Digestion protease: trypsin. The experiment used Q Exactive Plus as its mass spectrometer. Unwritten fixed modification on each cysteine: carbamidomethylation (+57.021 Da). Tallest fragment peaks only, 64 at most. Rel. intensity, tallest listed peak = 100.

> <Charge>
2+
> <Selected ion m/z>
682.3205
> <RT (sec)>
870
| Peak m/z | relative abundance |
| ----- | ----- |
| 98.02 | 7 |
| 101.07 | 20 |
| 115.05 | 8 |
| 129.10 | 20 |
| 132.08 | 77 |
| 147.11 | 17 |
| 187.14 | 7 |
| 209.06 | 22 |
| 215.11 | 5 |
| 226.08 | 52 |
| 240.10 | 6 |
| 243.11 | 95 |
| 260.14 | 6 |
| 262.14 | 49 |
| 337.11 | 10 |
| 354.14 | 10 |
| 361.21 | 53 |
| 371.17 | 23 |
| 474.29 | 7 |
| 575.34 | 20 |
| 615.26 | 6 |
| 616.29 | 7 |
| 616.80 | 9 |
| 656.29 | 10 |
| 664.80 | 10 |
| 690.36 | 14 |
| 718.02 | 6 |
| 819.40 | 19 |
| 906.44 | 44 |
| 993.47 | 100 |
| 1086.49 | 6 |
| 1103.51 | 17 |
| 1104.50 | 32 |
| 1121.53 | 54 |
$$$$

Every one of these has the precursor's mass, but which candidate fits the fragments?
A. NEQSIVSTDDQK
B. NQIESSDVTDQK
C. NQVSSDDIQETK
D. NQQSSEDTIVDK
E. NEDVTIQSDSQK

Option D.

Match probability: 99%
Peak labels: 101.07 Imm-Q; 129.10 y1-H2O; 147.11 y1; 215.11 a2; 226.08 b2-NH3; 243.11 b2; 262.14 y2; 354.14 b3-NH3; 361.21 y3; 371.17 b3; 474.29 y4; 575.34 y5; 616.29 y11-H2O^2; 616.80 y11-H2O^2 isotope; 819.40 y7; 906.44 y8; 993.47 y9; 1103.51 y10-H2O; 1104.50 y10-NH3; 1121.53 y10